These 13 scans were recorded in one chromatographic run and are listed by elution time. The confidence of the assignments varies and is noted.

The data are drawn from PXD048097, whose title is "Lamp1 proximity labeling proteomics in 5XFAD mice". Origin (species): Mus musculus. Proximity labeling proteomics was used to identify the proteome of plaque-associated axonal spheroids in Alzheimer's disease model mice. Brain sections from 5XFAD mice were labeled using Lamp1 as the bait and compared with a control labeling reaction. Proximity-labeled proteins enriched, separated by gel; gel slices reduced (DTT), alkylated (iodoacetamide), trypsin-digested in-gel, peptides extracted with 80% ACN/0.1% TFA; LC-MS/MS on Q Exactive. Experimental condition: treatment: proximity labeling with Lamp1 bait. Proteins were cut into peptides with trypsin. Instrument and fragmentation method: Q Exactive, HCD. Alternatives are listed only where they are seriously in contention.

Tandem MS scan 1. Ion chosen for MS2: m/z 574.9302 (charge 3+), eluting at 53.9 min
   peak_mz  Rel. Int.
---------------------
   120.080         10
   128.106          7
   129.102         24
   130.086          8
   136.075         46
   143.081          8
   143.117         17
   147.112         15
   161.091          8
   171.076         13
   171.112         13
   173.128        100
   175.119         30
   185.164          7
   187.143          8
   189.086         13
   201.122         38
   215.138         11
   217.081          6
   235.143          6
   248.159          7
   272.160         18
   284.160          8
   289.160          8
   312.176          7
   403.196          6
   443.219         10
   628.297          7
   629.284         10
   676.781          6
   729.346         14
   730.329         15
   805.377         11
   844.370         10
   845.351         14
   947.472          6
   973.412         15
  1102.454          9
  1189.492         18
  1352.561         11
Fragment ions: 175.119 -> y1 +R, 312.176 -> y2 +H, 443.219 -> y3 +M, 628.297 -> y5 +GQ, 729.346 -> y6 +T, 844.370 -> y7 +D, 973.412 -> y8 +Q(+0.98), 1102.454 -> y9 +E, 1189.492 -> y10 +S, 1352.561 -> y11 +Y, 676.781 -> y11^2, 201.122 -> b2 +TV, 272.160 -> b3 +A, 173.128 -> a2, 143.117 -> internal-VA-28, 171.112 -> internal-VA, 189.086 -> internal-SE-28, 217.081 -> internal-SE, 136.075 -> Y immonium
Top hit: TVAVYSEQ(+0.98)DTGQMHR (prob. 60%); or TVAVYSEQDTGQ(+0.98)MHR (prob. 35%)
The peaks do not settle the modification site.
Observed mass: 1721.769 Da

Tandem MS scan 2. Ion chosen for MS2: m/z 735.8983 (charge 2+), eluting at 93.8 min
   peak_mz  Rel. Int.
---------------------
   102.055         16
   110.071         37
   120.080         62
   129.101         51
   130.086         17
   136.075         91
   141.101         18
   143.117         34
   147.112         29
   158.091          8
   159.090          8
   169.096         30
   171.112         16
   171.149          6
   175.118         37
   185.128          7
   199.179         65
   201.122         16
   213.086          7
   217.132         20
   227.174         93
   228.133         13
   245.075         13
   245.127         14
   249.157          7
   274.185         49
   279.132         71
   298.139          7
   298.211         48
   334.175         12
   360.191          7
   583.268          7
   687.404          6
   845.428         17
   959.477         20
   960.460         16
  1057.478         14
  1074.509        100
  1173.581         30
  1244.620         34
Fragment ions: 175.118 -> y1 +R, 274.185 -> y2 +V, 960.460 -> y8, 1074.509 -> y9 +N, 1173.581 -> y10 +V, 1244.620 -> y11 +A, 227.174 -> b2 +LL, 298.211 -> b3 +A, 158.091 -> y1-17, 1057.478 -> y9-17, 199.179 -> a2, 143.117 -> internal-AV-28, 171.112 -> internal-AV, 185.128 -> internal-LA, 228.133 -> internal-NL
Top hit: LLAVNN(+0.98)TNLQDVR (prob. 55%); or LLAVN(+0.98)NTNLQDVR (prob. 35%)
The peaks do not settle the modification site.
Observed mass: 1469.782 Da

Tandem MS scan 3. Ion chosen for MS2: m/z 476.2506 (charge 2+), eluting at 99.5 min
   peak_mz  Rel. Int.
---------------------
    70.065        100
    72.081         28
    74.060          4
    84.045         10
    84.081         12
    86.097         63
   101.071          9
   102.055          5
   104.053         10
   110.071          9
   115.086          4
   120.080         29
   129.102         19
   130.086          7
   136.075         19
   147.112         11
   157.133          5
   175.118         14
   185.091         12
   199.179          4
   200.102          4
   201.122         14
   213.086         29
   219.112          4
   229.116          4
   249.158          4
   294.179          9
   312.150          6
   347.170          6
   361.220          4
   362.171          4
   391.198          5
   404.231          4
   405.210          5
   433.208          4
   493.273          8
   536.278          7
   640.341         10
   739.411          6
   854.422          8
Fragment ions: 147.112 -> y1 +K, 294.179 -> y2 +F, 493.273 -> y4 +AQ, 640.341 -> y5 +F, 739.411 -> y6 +V, 213.086 -> b2 +PD, 312.150 -> b3 +V, 129.102 -> y1-18, 130.086 -> y1-17, 405.210 -> y3-17, 185.091 -> a2, 200.102 -> internal-AQ, 219.112 -> internal-FA, 347.170 -> internal-FAQ, 362.171 -> internal-DVF, 433.208 -> internal-DVFA, 70.065 -> P immonium, 72.081 -> V immonium, 84.045 -> Q-17 immonium, 84.081 -> K-17 immonium, 101.071 -> Q immonium, 120.080 -> F immonium
Top hit: PDVFAQFK (prob. 99%)
Monoisotopic mass: 950.4862 Da
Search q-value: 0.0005
Observed mass: 950.487 Da

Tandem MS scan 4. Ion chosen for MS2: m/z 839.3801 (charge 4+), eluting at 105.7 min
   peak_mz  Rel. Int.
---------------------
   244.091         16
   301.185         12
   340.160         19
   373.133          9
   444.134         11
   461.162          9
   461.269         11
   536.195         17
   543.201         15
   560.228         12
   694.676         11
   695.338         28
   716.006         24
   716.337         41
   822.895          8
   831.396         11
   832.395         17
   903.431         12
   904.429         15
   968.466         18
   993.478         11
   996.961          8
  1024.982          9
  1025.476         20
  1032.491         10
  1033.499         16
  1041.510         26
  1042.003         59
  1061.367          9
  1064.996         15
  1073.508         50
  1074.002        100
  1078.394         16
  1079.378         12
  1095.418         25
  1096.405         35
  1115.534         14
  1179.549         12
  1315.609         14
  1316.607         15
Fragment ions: 461.269 -> y5, 695.338 -> y7 +SM(+15.99), 832.395 -> y8 +H, 903.431 -> y9 +A, 1032.491 -> y10 +Q(+0.98), 1179.549 -> y11 +F, 1316.607 -> y12 +H, 822.895 -> y15^2 +TNL, 904.429 -> y16^2 +Y, 968.466 -> y17^2 +Q, 996.961 -> y18^2 +G, 1025.476 -> y19^2 +G, 1074.002 -> y20^2 +P, 716.337 -> y20^3, 461.162 -> b5, 560.228 -> b6 +V, 1095.418 -> b10, 993.478 -> y19-64^2, 1042.003 -> y20-64^2, 1064.996 -> y20-18^2, 444.134 -> b5-17, 543.201 -> b6-17, 1078.394 -> b10-17, 244.091 -> internal-EN, 340.160 -> internal-PGGQ, 373.133 -> internal-ENE, 536.195 -> internal-YENE
Top hit: SGNSDVYENEIPGGQYTNLHFQ(+0.98)AHSM(+15.99)GLGSK (prob. 95%)
Monoisotopic mass: 3353.4895 Da
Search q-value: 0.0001
Observed mass: 3353.491 Da

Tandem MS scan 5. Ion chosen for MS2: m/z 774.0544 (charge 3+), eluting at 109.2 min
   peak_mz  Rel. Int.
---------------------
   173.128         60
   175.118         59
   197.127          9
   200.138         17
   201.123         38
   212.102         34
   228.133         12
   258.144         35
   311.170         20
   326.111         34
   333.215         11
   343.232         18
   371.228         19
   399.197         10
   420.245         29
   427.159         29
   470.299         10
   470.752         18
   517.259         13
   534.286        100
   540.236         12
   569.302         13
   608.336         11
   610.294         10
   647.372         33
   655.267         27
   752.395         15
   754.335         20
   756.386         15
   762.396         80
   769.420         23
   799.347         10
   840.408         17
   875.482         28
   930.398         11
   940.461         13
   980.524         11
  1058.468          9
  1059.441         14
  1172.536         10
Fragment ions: 333.215 -> y3 +SVK, 420.245 -> y4 +S, 534.286 -> y5 +N, 647.372 -> y6 +I, 762.396 -> y7 +D, 875.482 -> y8 +L, 840.408 -> y16^2, 201.123 -> b2 +TV, 258.144 -> b3 +G, 371.228 -> b4 +I, 470.299 -> b5 +V, 769.420 -> b8 +GNQ, 980.524 -> b10 +PN, 517.259 -> y5-17, 752.395 -> b8-17, 173.128 -> a2, 343.232 -> a4, 200.138 -> internal-IN-28, 212.102 -> internal-PN, 228.133 -> internal-IN, 311.170 -> internal-PNV, 399.197 -> internal-VGNQ
Top hit: TVGIVGNQPNVASGC(+47.98)LDINSSVK (prob. 85%)
Monoisotopic mass: 2319.1376 Da
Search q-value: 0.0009
Observed mass: 2319.141 Da

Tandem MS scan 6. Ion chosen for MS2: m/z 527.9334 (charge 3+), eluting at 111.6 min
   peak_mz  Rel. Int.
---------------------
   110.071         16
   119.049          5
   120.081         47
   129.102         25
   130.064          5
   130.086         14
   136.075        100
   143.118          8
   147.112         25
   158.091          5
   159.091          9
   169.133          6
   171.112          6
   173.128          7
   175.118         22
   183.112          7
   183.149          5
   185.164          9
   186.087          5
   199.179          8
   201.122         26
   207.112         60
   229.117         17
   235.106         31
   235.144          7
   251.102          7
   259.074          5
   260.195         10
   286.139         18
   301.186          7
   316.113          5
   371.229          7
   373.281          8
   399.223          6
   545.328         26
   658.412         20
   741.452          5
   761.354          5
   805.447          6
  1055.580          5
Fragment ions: 147.112 -> y1 +K, 260.195 -> y2 +I, 373.281 -> y3 +L, 545.328 -> y5 +GD, 658.412 -> y6 +L, 805.447 -> y7 +M(+15.99), 235.106 -> b2 +AY, 129.102 -> y1-18, 130.086 -> y1-17, 741.452 -> y7-64, 207.112 -> a2, 143.118 -> internal-LG-28, 171.112 -> internal-LG, 201.122 -> internal-VE-28, 229.117 -> internal-VE, 286.139 -> internal-LGD, 316.113 -> internal-EAN(+0.98), 399.223 -> internal-LGDL, 136.075 -> Y immonium
Top hit: AYVEAN(+0.98)QM(+15.99)LGDLIK (prob. 60%); or AYVEANQ(+0.98)M(+15.99)LGDLIK (prob. 30%); or AYVEANQM(+15.99)LGDLIK isolated at M+1 (prob. 10%)
Observed mass: 1580.778 Da

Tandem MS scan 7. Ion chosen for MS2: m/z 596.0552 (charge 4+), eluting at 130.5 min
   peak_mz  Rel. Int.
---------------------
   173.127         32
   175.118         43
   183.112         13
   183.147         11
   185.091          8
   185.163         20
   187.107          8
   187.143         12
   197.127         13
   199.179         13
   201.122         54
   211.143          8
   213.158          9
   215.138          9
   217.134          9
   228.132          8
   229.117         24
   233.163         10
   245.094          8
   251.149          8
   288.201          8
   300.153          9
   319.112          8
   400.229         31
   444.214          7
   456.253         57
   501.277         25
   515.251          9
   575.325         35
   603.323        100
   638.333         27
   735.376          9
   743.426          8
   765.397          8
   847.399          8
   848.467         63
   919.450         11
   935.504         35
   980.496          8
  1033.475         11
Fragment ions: 175.118 -> y1 +R, 400.229 -> y3 +PQ, 501.277 -> y4 +T, 638.333 -> y5 +H, 848.467 -> y7 +PI, 935.504 -> y8 +S, 456.253 -> b4, 603.323 -> b5 +F, 847.399 -> b7 +PM(+15.99), 1033.475 -> b9 +AD, 575.325 -> a5, 173.127 -> internal-LS-28, 183.112 -> internal-LS-18, 183.147 -> internal-PI-28, 185.091 -> internal-SP, 201.122 -> internal-LS, 211.143 -> internal-PI, 229.117 -> internal-DL, 245.094 -> internal-PM(+15.99), 251.149 -> internal-IH, 300.153 -> internal-GIE
Top hit: RGIEFPM(+15.99)ADLDALSPIHTPQR isolated at M+1 (prob. 95%)
Monoisotopic mass: 2379.2005 Da
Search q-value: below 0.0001
Observed mass: 2380.192 Da (M+1 peak)

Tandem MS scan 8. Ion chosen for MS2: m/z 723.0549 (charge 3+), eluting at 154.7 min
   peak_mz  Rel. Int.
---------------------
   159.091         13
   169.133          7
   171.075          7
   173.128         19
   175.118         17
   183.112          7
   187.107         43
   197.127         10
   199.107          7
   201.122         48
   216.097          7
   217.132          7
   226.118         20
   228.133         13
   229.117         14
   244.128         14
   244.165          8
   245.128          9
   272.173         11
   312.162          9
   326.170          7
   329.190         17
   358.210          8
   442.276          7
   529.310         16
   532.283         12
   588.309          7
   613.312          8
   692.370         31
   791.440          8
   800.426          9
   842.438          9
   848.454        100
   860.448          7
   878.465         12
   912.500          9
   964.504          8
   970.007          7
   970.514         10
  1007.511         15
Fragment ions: 175.118 -> y1 +R, 329.190 -> y3 +PG, 442.276 -> y4 +I, 529.310 -> y5 +S, 692.370 -> y6 +Y, 791.440 -> y7 +V, 878.465 -> y8 +S, 613.312 -> y11^2 +PVE(+21.98), 848.454 -> y15^2, 912.500 -> y16^2 +K, 970.007 -> y17^2 +D, 229.117 -> b2 +DL, 312.162 -> y3-17, 860.448 -> y8-18, 201.122 -> a2, 169.133 -> internal-PV-28, 187.107 -> internal-SV, 197.127 -> internal-PV, 217.132 -> internal-PF-28, 244.128 -> internal-DK, 245.128 -> internal-PF, 358.210 -> internal-PFL, 970.514 -> y17^2 iso1
Top hit: DLDKPFLLPVESVYSIPGR + a sodium ion in place of a proton (+21.982 Da) (site open) (prob. 90%)
Observed mass: 2166.143 Da

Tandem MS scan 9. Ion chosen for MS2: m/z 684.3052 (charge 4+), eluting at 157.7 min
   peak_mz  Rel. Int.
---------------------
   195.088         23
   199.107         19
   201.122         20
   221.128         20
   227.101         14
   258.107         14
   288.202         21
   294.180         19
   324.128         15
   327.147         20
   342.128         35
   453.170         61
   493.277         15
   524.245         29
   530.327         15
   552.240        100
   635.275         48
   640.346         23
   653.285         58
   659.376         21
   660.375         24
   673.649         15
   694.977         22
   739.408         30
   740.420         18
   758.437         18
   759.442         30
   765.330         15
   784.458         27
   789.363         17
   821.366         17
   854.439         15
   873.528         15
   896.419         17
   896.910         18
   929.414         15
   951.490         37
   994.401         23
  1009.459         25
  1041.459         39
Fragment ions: -
Top hit: no reliable match
Observed mass: 2733.192 Da

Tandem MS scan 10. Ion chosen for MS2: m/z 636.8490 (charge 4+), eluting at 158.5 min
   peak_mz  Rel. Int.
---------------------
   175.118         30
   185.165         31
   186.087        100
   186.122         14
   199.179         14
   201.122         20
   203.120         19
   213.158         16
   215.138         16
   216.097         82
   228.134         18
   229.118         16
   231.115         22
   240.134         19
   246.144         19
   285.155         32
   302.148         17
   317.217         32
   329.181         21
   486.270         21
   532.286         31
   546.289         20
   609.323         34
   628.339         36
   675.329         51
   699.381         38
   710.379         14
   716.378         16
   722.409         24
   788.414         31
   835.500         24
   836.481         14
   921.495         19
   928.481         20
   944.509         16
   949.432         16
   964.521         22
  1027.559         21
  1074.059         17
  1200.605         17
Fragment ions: 317.217 -> y3 +GIK, 609.323 -> y5 +YE, 722.409 -> y6 +I, 835.500 -> y7 +L, 964.521 -> y8 +E, 1200.605 -> y10 +D(+21.98)V, 921.495 -> y16^2, 1074.059 -> y19^2 +PAH, 716.378 -> y19^3, 186.087 -> b2 +GQ, 285.155 -> b3 +V, 329.181 -> internal-LNT
Top hit: GQVLPAHTLLNTVDVELIYEGIK and a sodium ion in place of a proton (+21.982 Da), position not fixed by the fragments (prob. 40%)
Observed mass: 2543.367 Da

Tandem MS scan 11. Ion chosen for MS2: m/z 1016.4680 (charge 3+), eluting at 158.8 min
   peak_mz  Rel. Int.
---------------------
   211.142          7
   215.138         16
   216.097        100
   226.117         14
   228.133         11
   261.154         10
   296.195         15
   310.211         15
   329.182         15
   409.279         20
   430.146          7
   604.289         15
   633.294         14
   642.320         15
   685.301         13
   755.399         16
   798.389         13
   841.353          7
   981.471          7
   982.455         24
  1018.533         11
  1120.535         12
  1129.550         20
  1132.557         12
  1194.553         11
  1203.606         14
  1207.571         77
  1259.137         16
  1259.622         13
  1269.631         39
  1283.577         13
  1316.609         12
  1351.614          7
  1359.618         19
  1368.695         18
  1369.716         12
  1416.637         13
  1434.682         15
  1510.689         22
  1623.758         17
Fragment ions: 1018.533 -> y9, 1132.557 -> y10 +N, 1269.631 -> y11 +H, 1368.695 -> y12 +V, 1194.553 -> y21^2, 1316.609 -> y23^2 +DE, 1416.637 -> y25^2 +IS, 216.097 -> b2 +TN, 329.182 -> b3 +I, 798.389 -> y14-17^2, 1351.614 -> y24-17^2
Top hit: TNISDEESEQ(+0.98)ATEMLVHNAQNLMQSVK (prob. 40%); or TNISDEESEQATEMLVHNAQNLMQSVK isolated at M+1 (prob. 35%)
A deamidated peptide is hard to tell from a heavier isotope of the unmodified one.
Observed mass: 3046.382 Da

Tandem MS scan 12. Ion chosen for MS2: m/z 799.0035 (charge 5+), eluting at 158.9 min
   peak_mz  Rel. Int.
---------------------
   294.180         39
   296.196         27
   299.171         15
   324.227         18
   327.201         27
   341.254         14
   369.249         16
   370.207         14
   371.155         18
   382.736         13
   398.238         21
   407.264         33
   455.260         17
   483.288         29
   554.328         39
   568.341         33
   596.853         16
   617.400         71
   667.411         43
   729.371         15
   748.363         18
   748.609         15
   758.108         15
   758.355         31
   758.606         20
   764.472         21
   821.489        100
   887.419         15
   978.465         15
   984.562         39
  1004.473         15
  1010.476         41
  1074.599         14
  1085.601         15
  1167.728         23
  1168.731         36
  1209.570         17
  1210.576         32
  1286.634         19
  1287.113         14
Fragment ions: 294.180 -> y2 +FK, 407.264 -> y3 +I, 617.400 -> y5 +PI, 382.736 -> y6^2 +F, 821.489 -> y7 +G, 984.562 -> y8 +Y, 1085.601 -> y9 +T, 1010.476 -> y27^3, 369.249 -> b4, 568.341 -> b7 +AAG, 667.411 -> b8 +V, 764.472 -> b9 +P, 341.254 -> a4, 296.196 -> internal-VPV, 299.171 -> internal-AAGV, 324.227 -> internal-PII, 327.201 -> internal-AIAA, 371.155 -> internal-PGTD
Top hit: AIAIAAGVPVVPGTDSPISSLHEAHEFSNTYGFPIIFK, carrying a calcium ion in place of two protons (+37.947 Da) at an undetermined site (prob. 40%)
Observed mass: 3989.981 Da

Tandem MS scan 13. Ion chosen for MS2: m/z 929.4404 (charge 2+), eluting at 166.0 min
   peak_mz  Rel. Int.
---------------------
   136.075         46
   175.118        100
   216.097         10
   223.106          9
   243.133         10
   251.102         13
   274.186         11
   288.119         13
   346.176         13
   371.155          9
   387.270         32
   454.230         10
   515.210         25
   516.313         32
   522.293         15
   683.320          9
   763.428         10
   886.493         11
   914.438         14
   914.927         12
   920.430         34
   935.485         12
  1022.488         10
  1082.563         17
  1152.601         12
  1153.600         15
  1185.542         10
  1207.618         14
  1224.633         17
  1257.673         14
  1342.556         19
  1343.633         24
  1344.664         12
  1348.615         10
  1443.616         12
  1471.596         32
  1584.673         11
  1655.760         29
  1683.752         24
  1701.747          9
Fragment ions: 175.118 -> y1 +R, 274.186 -> y2 +V, 387.270 -> y3 +L, 516.313 -> y4 +E, 886.493 -> y8, 251.102 -> b2 +YS, 515.210 -> b4 +LE(+21.98), 1342.556 -> b11, 1471.596 -> b12 +E, 1584.673 -> b13 +L, 1683.752 -> b14 +V, 346.176 -> b3-18, 223.106 -> a2, 1655.760 -> a14, 920.430 -> p-18^2, 243.133 -> internal-EL, 136.075 -> Y immonium
Top hit: YSLEYYMGLAEELVR with a sodium ion in place of a proton (+21.982 Da) (unlocalised) (prob. 90%)
Observed mass: 1856.866 Da